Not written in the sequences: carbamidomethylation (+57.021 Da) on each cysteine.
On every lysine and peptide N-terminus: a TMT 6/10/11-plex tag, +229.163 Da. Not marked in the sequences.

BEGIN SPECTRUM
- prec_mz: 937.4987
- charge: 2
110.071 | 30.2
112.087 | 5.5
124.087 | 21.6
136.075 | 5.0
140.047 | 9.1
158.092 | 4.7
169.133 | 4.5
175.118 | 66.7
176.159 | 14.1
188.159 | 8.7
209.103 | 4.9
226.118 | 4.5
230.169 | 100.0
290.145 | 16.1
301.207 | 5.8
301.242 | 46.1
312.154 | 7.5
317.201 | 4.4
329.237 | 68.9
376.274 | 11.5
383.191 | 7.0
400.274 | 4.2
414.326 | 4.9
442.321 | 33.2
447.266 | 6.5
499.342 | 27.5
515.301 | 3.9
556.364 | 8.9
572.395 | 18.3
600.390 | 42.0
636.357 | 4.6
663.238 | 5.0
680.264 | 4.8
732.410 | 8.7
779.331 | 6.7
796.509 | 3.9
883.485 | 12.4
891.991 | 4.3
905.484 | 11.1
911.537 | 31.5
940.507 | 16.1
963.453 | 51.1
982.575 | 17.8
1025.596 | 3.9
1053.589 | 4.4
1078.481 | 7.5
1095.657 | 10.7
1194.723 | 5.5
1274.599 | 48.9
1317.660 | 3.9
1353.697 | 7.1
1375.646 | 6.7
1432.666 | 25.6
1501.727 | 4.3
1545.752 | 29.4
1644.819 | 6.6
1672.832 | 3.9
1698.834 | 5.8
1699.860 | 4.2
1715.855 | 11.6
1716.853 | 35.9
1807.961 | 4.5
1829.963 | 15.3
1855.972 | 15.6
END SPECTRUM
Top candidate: VLGTPVDAIVCTEDR (very high, 99%)
Monoisotopic mass: 1872.9818 Da
Matched intensity: 68%
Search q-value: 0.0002
Precursor neutral mass: 1872.983 Da
Residues whose order the peaks leave open: P5-V6, C11-E13
Peak assignments: 175.118 = y1; 290.145 = y2; 680.264 = y5; 779.331 = y6; 963.453 = y8; 1078.481 = y9; 1274.599 = y11; 1375.646 = y12; 1432.666 = y13; 1545.752 = y14; 329.237 = b1; 442.321 = b2; 499.342 = b3; 600.390 = b4; 796.509 = b6; 911.537 = b7; 982.575 = b8; 1095.657 = b9; 1194.723 = b10; 1699.860 = b14; 158.092 = y1-NH3; 663.238 = y5-NH3; 301.242 = a1; 414.326 = a2; 572.395 = a4; 312.154 = PVD internal; 383.191 = PVDA internal; 112.087 = Imm-R-NH3; 230.169 = intact tag

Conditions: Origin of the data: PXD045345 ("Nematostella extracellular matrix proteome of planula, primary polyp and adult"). The sample originates from Nematostella vectensis. Protease used: trypsin. The mass spectrometer used for acquisition was Q Exactive.